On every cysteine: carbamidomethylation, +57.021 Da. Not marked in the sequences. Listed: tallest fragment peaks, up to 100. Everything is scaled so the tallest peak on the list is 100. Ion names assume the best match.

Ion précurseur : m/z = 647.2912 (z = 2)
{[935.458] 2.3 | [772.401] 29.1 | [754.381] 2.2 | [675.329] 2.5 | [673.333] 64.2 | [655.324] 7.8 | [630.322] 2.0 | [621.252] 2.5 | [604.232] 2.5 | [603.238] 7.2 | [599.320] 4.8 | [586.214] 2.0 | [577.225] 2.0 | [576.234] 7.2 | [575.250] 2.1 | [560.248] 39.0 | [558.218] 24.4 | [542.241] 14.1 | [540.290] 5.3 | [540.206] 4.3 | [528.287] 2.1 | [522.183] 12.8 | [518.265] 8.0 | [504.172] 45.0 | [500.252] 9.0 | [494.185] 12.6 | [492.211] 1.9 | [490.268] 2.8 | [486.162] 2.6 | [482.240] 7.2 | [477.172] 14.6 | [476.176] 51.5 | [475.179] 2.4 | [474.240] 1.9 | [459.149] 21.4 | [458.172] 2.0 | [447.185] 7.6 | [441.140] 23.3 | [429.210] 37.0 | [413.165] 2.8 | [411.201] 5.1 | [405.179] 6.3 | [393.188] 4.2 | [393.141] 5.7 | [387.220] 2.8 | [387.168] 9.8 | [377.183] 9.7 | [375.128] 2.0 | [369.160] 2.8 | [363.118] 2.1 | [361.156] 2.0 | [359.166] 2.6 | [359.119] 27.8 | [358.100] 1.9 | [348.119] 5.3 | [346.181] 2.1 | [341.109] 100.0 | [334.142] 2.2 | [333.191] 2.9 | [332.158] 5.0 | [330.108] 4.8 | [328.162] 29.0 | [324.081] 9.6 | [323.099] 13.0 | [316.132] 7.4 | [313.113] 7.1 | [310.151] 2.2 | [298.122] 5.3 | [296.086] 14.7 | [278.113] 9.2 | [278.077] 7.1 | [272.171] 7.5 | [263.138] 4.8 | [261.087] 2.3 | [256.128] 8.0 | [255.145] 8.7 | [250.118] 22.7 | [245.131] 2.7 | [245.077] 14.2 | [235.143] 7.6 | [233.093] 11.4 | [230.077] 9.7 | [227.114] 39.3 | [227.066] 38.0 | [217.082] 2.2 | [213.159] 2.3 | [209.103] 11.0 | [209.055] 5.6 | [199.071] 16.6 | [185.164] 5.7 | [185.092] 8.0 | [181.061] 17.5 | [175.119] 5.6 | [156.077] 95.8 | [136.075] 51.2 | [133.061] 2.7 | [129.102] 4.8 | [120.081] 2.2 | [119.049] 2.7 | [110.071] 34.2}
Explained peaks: 156.077 y1 +H, 227.114 y2 +A, 328.162 y3 +T, 429.210 y4 +T, 560.248 y5 +M, 673.333 y6 +I, 772.401 y7 +V, 935.458 y8 +Y, 245.077 b2 +ED, 359.119 b3 +N, 522.183 b4 +Y, 621.252 b5 +V, 209.103 y2-H2O, 310.151 y3-H2O, 411.201 y4-H2O, 542.241 y5-H2O, 655.324 y6-H2O, 227.066 b2-H2O, 341.109 b3-H2O, 504.172 b4-H2O, 603.238 b5-H2O, 217.082 a2, 494.185 a4, 185.164 VI-CO internal, 213.159 VI internal, 230.077 DN internal, 235.143 YV-CO internal, 245.131 IM internal, 250.118 NY-CO internal, 263.138 YV internal, 278.113 NY internal, 316.132 MTT-H2O internal, 334.142 MTT internal, 346.181 IMT internal, 377.183 NYV internal, 393.141 DNY internal, 405.179 MTTA internal, 490.268 NYVI internal, 492.211 DNYV internal, 110.071 immonium H, 136.075 immonium Y
Likeliest peptide: EDNYVIMTTAH
Chance of being right: 99%
Mods: none | Elemental formula: C55H84N14O20S | Monoisotopic mass: 1292.5707 Da | Species: Homo sapiens | Neutral mass: 1292.568 Da | Stretches of unproven order: E1-D2

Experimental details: Species sampled: Homo sapiens. Note that fragmentation was by HCD.